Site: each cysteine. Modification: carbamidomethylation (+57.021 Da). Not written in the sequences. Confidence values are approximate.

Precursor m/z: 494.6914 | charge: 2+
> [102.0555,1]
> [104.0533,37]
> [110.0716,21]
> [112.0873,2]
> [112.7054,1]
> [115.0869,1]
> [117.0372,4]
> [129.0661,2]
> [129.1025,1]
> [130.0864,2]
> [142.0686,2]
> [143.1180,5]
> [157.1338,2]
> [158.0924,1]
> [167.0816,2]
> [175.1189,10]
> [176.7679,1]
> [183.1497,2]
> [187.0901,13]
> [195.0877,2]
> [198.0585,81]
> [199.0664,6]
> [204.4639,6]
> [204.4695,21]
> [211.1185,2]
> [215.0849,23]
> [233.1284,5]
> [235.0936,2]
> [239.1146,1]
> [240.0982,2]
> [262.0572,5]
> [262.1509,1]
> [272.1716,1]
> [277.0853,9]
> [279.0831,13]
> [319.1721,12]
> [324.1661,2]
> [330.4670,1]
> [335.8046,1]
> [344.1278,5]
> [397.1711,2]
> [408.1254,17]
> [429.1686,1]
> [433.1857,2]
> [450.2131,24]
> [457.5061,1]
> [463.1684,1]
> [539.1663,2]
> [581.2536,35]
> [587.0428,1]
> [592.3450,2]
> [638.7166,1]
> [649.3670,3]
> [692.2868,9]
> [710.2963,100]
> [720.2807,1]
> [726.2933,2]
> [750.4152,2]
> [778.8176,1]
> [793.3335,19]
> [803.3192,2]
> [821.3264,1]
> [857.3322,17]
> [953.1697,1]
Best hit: MM[Oxidation]EMMGSR
Estimated probability: 99%
PTMs: oxidation on M2; Monoisotopic mass: 987.3646 Da; Precursor mass error: +3.7 ppm; Bonds covered: 7 of 7; Precursor neutral mass: 987.368 Da
Fragment ions:
102.0555: immonium E
104.0533: immonium M
112.0873: immonium R-NH3
158.0924: y1-NH3+
175.1189: y1+
215.0849: b2-CH4SO+
262.1509: y2+
277.0853: M[Oxidation]E internal
279.0831: b2+
319.1721: y3+
344.1278: b3-CH4SO+
397.1711: y7-CH4SO++
408.1254: b3+
429.1686: y7++
433.1857: y4-NH3+
450.2131: y4+
539.1663: b4+
581.2536: y5+
692.2868: y6-H2O+
710.2963: y6+
793.3335: y7-CH4SO+
857.3322: y7+

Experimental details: Sample source (organism): Homo sapiens. Sample conditions: strain: U2OS; material: cells; method: Q Exactive HF; fraction: F2. These are HCD spectra.